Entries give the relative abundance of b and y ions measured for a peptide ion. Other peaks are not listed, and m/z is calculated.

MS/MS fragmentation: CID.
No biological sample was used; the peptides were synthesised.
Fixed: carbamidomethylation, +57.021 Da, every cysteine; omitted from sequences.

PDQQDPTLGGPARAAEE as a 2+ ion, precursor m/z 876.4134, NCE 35
341.15 Th, 8 b(3); 469.20 Th, 9 b(4); 536.28 Th, 1 y(11)^2+; 575.28 Th, 5 y(5); 584.23 Th, 44 b(5); 584.80 Th, 9 y(12)^2+; 642.31 Th, 1 y(13)^2+; 646.32 Th, 2 y(6);
667.33 Th, 8 b(13)^2+; 681.28 Th, 4 b(6); 702.85 Th, 6 b(14)^2+; 706.34 Th, 2 y(14)^2+; 738.37 Th, 19 b(15)^2+; 743.37 Th, 8 y(7); 770.37 Th, 10 y(15)^2+; 782.33 Th, 4 b(7);
800.39 Th, 11 y(8); 802.89 Th, 45 b(16)^2+; 827.89 Th, 3 y(16)^2+; 857.41 Th, 29 y(9); 895.42 Th, 7 b(8); 952.44 Th, 5 b(9); 970.50 Th, 10 y(10); 1009.46 Th, 3 b(10);
1071.54 Th, 3 y(11); 1168.60 Th, 100 y(12); 1177.55 Th, 3 b(12); 1283.62 Th, 16 y(13); 1333.65 Th, 3 b(13); 1411.68 Th, 4 y(14); 1475.72 Th, 2 b(15)

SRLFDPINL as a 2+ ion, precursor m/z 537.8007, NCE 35
244.14 Th, 3 b(2); 246.14 Th, 26 y(2); 359.23 Th, 2 y(3); 415.23 Th, 5 b(7)^2+; 456.28 Th, 23 y(4); 472.25 Th, 100 b(8)^2+; 494.28 Th, 5 y(8)^2+; 504.29 Th, 13 b(4);
571.31 Th, 6 y(5); 619.32 Th, 23 b(5); 716.37 Th, 3 b(6); 829.46 Th, 63 b(7); 831.46 Th, 6 y(7); 943.50 Th, 13 b(8)

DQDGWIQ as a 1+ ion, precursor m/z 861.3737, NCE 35
359.12 Th, 7 b(3); 446.24 Th, 1 y(3); 602.22 Th, 42 b(5); 618.29 Th, 6 y(5); 715.30 Th, 100 b(6); 746.35 Th, 1 y(6)

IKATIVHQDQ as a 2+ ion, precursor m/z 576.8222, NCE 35
242.19 Th, 17 b(2); 262.10 Th, 4 y(2); 313.22 Th, 8 b(3); 390.16 Th, 10 y(3); 414.27 Th, 10 b(4); 446.27 Th, 3 b(8)^2+; 456.23 Th, 2 y(8)^2+; 503.79 Th, 56 b(9)^2+;
520.28 Th, 51 y(9)^2+; 527.36 Th, 71 b(5); 626.42 Th, 71 b(6); 739.37 Th, 17 y(6); 763.48 Th, 23 b(7); 840.42 Th, 28 y(7); 891.54 Th, 11 b(8); 911.46 Th, 100 y(8);
1006.57 Th, 32 b(9); 1039.55 Th, 1 y(9)

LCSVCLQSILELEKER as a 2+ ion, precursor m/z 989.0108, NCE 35
304.16 Th, 5 y(2); 361.15 Th, 5 b(3); 432.26 Th, 27 y(3); 460.22 Th, 4 b(4); 515.30 Th, 2 y(8)^2+; 561.30 Th, 24 y(4); 620.25 Th, 3 b(5); 622.85 Th, 2 y(10)^2+;
674.38 Th, 47 y(5); 679.39 Th, 2 y(11)^2+; 733.34 Th, 4 b(6); 759.40 Th, 37 y(12)^2+; 803.43 Th, 52 y(6); 808.94 Th, 36 y(13)^2+; 852.45 Th, 80 y(14)^2+; 861.40 Th, 9 b(7);
901.95 Th, 1 b(15)^2+; 916.51 Th, 90 y(7); 932.47 Th, 34 y(15)^2+; 948.43 Th, 10 b(8); 1029.59 Th, 38 y(8); 1061.51 Th, 6 b(9); 1116.63 Th, 100 y(9); 1174.60 Th, 3 b(10);
1244.68 Th, 68 y(10); 1303.64 Th, 7 b(11); 1357.77 Th, 41 y(11); 1416.72 Th, 2 b(12); 1517.80 Th, 59 y(12); 1545.77 Th, 3 b(13); 1616.87 Th, 7 y(13); 1673.86 Th, 2 b(14);
1703.90 Th, 15 y(14); 1802.90 Th, 8 b(15)

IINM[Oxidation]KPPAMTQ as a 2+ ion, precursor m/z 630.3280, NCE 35
227.18 Th, 5 b(2); 248.12 Th, 14 y(2); 341.22 Th, 5 b(3); 379.16 Th, 7 y(3); 460.22 Th, 3 y(8)^2+; 488.25 Th, 11 b(4); 506.77 Th, 3 b(9)^2+; 517.24 Th, 100 y(9)^2+;
547.25 Th, 6 y(5); 557.29 Th, 20 b(10)^2+; 573.79 Th, 11 y(10)^2+; 616.35 Th, 20 b(5); 644.31 Th, 36 y(6); 713.40 Th, 2 b(6); 772.40 Th, 21 y(7); 881.49 Th, 14 b(8);
919.44 Th, 10 y(8); 1012.53 Th, 34 b(9); 1033.48 Th, 33 y(9); 1113.58 Th, 28 b(10)

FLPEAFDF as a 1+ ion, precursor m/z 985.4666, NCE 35
487.26 Th, 1 b(4); 499.22 Th, 1 y(4); 558.29 Th, 8 b(5); 705.36 Th, 25 b(6); 725.31 Th, 100 y(6); 820.39 Th, 19 b(7)

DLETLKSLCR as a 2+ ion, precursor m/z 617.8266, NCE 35
175.12 Th, 1 y(1); 229.12 Th, 12 b(2); 332.18 Th, 4 y(5)^2+; 335.15 Th, 7 y(2); 358.16 Th, 12 b(3); 388.73 Th, 3 y(6)^2+; 439.25 Th, 34 y(7)^2+; 448.23 Th, 14 y(3);
459.21 Th, 17 b(4); 503.77 Th, 36 y(8)^2+; 535.27 Th, 100 y(4); 560.31 Th, 87 y(9)^2+; 572.29 Th, 15 b(5); 663.36 Th, 84 y(5); 700.39 Th, 2 b(6); 776.44 Th, 34 y(6);
787.42 Th, 5 b(7); 877.49 Th, 38 y(7); 900.50 Th, 2 b(8); 1006.53 Th, 14 y(8); 1060.53 Th, 3 b(9)

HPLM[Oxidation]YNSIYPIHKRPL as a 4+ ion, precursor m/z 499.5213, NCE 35
235.12 Th, 8 b(2); 248.12 Th, 5 b(4)^2+; 325.71 Th, 3 y(5)^2+; 329.65 Th, 3 b(5)^2+; 341.87 Th, 3 y(8)^3+; 348.20 Th, 5 b(3); 379.57 Th, 7 y(9)^3+; 385.26 Th, 3 y(3);
386.68 Th, 15 b(6)^2+; 408.58 Th, 7 y(10)^3+; 430.19 Th, 16 b(7)^2+; 430.78 Th, 22 y(7)^2+; 446.59 Th, 9 y(11)^3+; 486.73 Th, 11 b(8)^2+; 512.31 Th, 100 y(8)^2+; 513.35 Th, 14 y(4);
549.96 Th, 1 y(13)^3+; 568.85 Th, 32 y(9)^2+; 587.66 Th, 3 y(14)^3+; 589.64 Th, 1 b(14)^3+; 612.37 Th, 43 y(10)^2+; 616.79 Th, 1 b(10)^2+; 620.01 Th, 4 y(15)^3+; 621.99 Th, 7 b(15)^3+;
650.41 Th, 3 y(5); 658.30 Th, 7 b(5); 669.39 Th, 9 y(11)^2+; 673.33 Th, 3 b(11)^2+; 741.86 Th, 15 b(12)^2+; 750.92 Th, 3 y(12)^2+; 772.34 Th, 7 b(6); 859.38 Th, 3 b(7);
860.55 Th, 1 y(7)

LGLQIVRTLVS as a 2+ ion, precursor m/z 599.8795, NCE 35
205.12 Th, 4 y(2); 412.26 Th, 3 b(4); 419.25 Th, 1 y(4); 441.28 Th, 5 b(8)^2+; 497.82 Th, 40 b(9)^2+; 514.83 Th, 1 y(9)^2+; 525.34 Th, 9 b(5); 543.34 Th, 1 y(10)^2+;
547.36 Th, 100 b(10)^2+; 575.35 Th, 6 y(5); 624.41 Th, 3 b(6); 674.42 Th, 8 y(6); 780.51 Th, 6 b(7); 787.50 Th, 5 y(7); 881.56 Th, 5 b(8); 915.56 Th, 2 y(8);
994.64 Th, 24 b(9)

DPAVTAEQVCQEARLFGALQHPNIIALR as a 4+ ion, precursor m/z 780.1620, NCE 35
284.12 Th, 4 b(3); 383.19 Th, 3 b(4); 484.24 Th, 2 b(5); 555.28 Th, 1 b(6); 597.36 Th, 1 y(16)^3+; 651.89 Th, 5 y(12)^2+; 683.06 Th, 1 y(18)^3+; 684.32 Th, 1 b(7);
725.42 Th, 2 y(13)^2+; 736.40 Th, 6 y(19)^3+; 769.42 Th, 4 y(20)^3+; 796.50 Th, 2 y(7); 812.38 Th, 6 b(8); 834.90 Th, 1 b(15)^2+; 855.12 Th, 9 y(22)^3+; 878.80 Th, 17 y(23)^3+;
908.44 Th, 2 b(16)^2+; 912.49 Th, 100 y(24)^3+; 945.51 Th, 9 y(25)^3+; 969.19 Th, 3 y(26)^3+

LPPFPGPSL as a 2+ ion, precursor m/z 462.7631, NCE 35
211.14 Th, 2 b(2); 219.13 Th, 2 y(2); 316.19 Th, 7 y(3); 373.21 Th, 8 y(4); 455.27 Th, 100 b(4); 470.26 Th, 98 y(5); 552.32 Th, 5 b(5); 609.34 Th, 3 b(6);
714.38 Th, 2 y(7); 793.42 Th, 12 b(8); 811.43 Th, 2 y(8)

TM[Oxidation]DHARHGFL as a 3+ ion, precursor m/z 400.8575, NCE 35
132.10 Th, 9 y(1); 249.09 Th, 3 b(2); 279.17 Th, 3 y(2); 336.19 Th, 2 y(3); 350.70 Th, 3 y(6)^2+; 364.12 Th, 8 b(3); 364.66 Th, 7 b(6)^2+; 419.23 Th, 33 y(7)^2+;
433.19 Th, 3 b(7)^2+; 461.70 Th, 25 b(8)^2+; 473.25 Th, 2 y(4); 476.74 Th, 53 y(8)^2+; 535.24 Th, 100 b(9)^2+; 550.26 Th, 28 y(9)^2+; 700.39 Th, 2 y(6)

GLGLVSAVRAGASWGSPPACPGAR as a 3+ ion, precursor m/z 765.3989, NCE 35
228.13 Th, 3 b(3); 246.16 Th, 1 y(2); 280.63 Th, 3 y(5)^2+; 303.18 Th, 1 y(3); 316.15 Th, 3 y(6)^2+; 341.22 Th, 9 b(4); 364.68 Th, 6 y(7)^2+; 400.23 Th, 15 y(4);
413.21 Th, 81 y(8)^2+; 427.27 Th, 3 b(9)^2+; 440.29 Th, 14 b(5); 456.72 Th, 8 y(9)^2+; 462.78 Th, 2 b(10)^2+; 485.23 Th, 5 y(10)^2+; 491.30 Th, 5 b(11)^2+; 526.81 Th, 5 b(12)^2+;
527.32 Th, 7 b(6); 560.26 Th, 15 y(5); 570.33 Th, 18 b(13)^2+; 578.27 Th, 15 y(11)^2+; 598.36 Th, 13 b(7); 621.79 Th, 10 y(12)^2+; 631.30 Th, 12 y(6); 657.31 Th, 11 y(13)^2+;
663.37 Th, 30 b(14)^2+; 685.82 Th, 21 y(14)^2+; 691.88 Th, 25 b(15)^2+; 697.42 Th, 15 b(8); 721.34 Th, 44 y(15)^2+; 728.35 Th, 54 y(7); 735.40 Th, 100 b(16)^2+; 783.92 Th, 7 b(17)^2+;
799.39 Th, 24 y(16)^2+; 825.40 Th, 87 y(8); 832.45 Th, 8 b(18)^2+; 848.92 Th, 21 y(17)^2+; 853.53 Th, 20 b(9); 867.97 Th, 12 b(19)^2+; 884.44 Th, 22 y(18)^2+; 912.44 Th, 30 y(9);
924.56 Th, 18 b(10); 927.96 Th, 57 y(19)^2+; 947.98 Th, 23 b(20)^2+; 969.46 Th, 52 y(10); 977.49 Th, 48 y(20)^2+; 981.58 Th, 18 b(11); 996.51 Th, 6 b(21)^2+; 1025.02 Th, 10 b(22)^2+;
1034.03 Th, 10 y(21)^2+; 1052.62 Th, 17 b(12); 1060.54 Th, 9 b(23)^2+; 1062.54 Th, 14 y(22)^2+; 1139.65 Th, 11 b(13); 1155.54 Th, 3 y(11); 1242.57 Th, 5 y(12); 1313.61 Th, 2 y(13);
1325.73 Th, 5 b(14); 1382.75 Th, 4 b(15); 1469.79 Th, 19 b(16)